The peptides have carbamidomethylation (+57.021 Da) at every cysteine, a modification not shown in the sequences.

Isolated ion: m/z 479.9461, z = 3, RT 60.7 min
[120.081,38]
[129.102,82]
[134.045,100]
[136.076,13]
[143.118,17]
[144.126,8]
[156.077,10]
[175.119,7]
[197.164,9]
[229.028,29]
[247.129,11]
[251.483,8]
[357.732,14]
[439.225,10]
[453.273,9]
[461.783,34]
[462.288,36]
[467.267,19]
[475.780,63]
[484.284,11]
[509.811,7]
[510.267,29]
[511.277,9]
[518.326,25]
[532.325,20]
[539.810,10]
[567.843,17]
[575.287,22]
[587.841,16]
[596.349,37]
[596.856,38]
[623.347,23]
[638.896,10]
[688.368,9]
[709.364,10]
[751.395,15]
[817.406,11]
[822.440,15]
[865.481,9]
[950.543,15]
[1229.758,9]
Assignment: KIKAPGFAHLAGLD
Match probability: 0.90
Modified residues: none
Elemental formula: C67H108N18O17
Precursor mass error: +1.7 ppm
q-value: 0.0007
Taxon: Homo sapiens
Residues whose order the peaks leave open: K1-H9
Fragment ions: 120.081 = immonium F | 134.045 = y1 | 247.129 = y2 | 467.267 = b9-17(2+) | 475.780 = b9(2+) | 532.325 = b10(2+) | 567.843 = b11(2+) | 587.841 = b12-17(2+) | 596.349 = b12(2+) | 596.856 = b12(2+) isotope | 950.543 = b9

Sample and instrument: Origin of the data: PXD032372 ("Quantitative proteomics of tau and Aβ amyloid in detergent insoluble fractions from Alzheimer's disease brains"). The sample is from Homo sapiens. Recorded for this sample: material: frontal cortex; clinical group: Alzheimer's disease. Proteins were digested with Lys-N. Spectra were recorded on Orbitrap Eclipse using HCD fragmentation.